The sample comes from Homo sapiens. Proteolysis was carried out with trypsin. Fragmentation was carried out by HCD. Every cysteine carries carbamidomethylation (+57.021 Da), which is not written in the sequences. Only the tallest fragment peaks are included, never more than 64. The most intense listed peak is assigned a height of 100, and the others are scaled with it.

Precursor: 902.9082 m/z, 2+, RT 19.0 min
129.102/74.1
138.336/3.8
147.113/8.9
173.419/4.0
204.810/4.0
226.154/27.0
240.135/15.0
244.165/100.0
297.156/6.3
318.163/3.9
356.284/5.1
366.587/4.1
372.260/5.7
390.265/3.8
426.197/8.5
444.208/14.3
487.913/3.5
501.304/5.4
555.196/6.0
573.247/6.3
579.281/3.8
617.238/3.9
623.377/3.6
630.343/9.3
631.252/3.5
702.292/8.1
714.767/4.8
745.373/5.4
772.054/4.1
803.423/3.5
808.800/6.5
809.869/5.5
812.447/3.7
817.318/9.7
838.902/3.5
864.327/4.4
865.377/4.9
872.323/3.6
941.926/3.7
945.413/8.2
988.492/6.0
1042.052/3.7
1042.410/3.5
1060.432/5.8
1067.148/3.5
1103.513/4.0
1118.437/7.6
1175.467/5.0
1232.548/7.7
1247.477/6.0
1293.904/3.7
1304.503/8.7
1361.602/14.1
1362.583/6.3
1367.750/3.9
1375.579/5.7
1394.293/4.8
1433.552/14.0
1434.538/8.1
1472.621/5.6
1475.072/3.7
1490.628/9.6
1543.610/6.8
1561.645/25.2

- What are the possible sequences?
  * GEKEEEDKDDEEKPK [0.99]

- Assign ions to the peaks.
  129.102 y1-H2O+, 147.113 y1+, 226.154 y2-H2O+, 244.165 y2+, 297.156 b3-H2O+, 372.260 y3+, 426.197 b4-H2O+, 444.208 b4+, 501.304 y4+, 573.247 b5+, 630.343 y5+, 702.292 b6+, 745.373 y6+, 809.869 y13++, 817.318 b7+, 945.413 b8+, 988.492 y8+, 1060.432 b9+, 1103.513 y9+, 1175.467 b10+, 1232.548 y10+, 1304.503 b11+, 1361.602 y11+, 1433.552 b12+, 1472.621 y12-H2O+, 1490.628 y12+, 1561.645 b13+